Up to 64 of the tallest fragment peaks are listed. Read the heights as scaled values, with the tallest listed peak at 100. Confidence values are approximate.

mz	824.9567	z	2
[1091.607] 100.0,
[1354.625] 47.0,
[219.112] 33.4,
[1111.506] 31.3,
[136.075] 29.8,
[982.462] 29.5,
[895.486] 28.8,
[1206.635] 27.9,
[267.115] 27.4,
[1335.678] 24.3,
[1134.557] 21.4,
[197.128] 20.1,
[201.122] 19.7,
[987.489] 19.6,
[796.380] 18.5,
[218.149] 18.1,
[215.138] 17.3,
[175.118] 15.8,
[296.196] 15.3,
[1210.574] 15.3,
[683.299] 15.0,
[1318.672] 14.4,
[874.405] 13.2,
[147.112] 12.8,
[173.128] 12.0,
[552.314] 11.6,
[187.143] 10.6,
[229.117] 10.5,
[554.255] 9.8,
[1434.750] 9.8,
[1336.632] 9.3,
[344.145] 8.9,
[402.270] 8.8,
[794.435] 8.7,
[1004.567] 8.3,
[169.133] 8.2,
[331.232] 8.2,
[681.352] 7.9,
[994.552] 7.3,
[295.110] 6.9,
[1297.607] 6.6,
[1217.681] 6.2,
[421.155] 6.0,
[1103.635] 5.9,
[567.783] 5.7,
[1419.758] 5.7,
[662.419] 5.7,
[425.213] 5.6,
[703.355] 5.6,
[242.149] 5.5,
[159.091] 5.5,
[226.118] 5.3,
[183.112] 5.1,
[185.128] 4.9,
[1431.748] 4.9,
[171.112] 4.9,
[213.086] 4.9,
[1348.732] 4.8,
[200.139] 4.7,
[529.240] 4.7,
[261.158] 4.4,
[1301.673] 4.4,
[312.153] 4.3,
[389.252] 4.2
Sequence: KTAMNVNDLFLAIAK [0.50]; alternatively KTAMNVNDIFLAIAK [0.50]
Neutral mass: 1647.899 Da
Peaks accounted for under the best match:
[1091.607] 100.0 (none),
[1354.625] 47.0 (none),
[219.112] 33.4 (none),
[1111.506] 31.3 (none),
[136.075] 29.8 (none),
[982.462] 29.5 (none),
[895.486] 28.8 (none),
[1206.635] 27.9 (none),
[267.115] 27.4 (none),
[1335.678] 24.3 (none),
[1134.557] 21.4 (b10),
[197.128] 20.1 (none),
[201.122] 19.7 (y2-NH3),
[987.489] 19.6 (b9),
[796.380] 18.5 (none),
[218.149] 18.1 (y2),
[215.138] 17.3 (none),
[175.118] 15.8 (none),
[296.196] 15.3 (none),
[1210.574] 15.3 (none),
[683.299] 15.0 (none),
[1318.672] 14.4 (b12),
[874.405] 13.2 (b8),
[147.112] 12.8 (y1),
[173.128] 12.0 (none),
[552.314] 11.6 (none),
[187.143] 10.6 (none),
[229.117] 10.5 (none),
[554.255] 9.8 (none),
[1434.750] 9.8 (none),
[1336.632] 9.3 (none),
[344.145] 8.9 (none),
[402.270] 8.8 (y4),
[794.435] 8.7 (none),
[1004.567] 8.3 (y9),
[169.133] 8.2 (none),
[331.232] 8.2 (y3),
[681.352] 7.9 (none),
[994.552] 7.3 (none),
[295.110] 6.9 (none),
[1297.607] 6.6 (none),
[1217.681] 6.2 (y11),
[421.155] 6.0 (none),
[1103.635] 5.9 (y10),
[567.783] 5.7 (b10^2),
[1419.758] 5.7 (y13),
[662.419] 5.7 (y6),
[425.213] 5.6 (none),
[703.355] 5.6 (none),
[242.149] 5.5 (none),
[159.091] 5.5 (none),
[226.118] 5.3 (none),
[183.112] 5.1 (none),
[185.128] 4.9 (none),
[1431.748] 4.9 (b13),
[171.112] 4.9 (none),
[213.086] 4.9 (none),
[1348.732] 4.8 (y12),
[200.139] 4.7 (y2-H2O),
[529.240] 4.7 (b5-NH3),
[261.158] 4.4 (none),
[1301.673] 4.4 (none),
[312.153] 4.3 (none),
[389.252] 4.2 (none)

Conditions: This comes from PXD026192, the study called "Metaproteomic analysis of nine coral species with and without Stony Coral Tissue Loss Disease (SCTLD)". Recorded for this sample: organism: Dichocoenia stokesii; material: coral nubbin (tissue with skeleton). Digested with trypsin. Spectra from Orbitrap Fusion Lumos.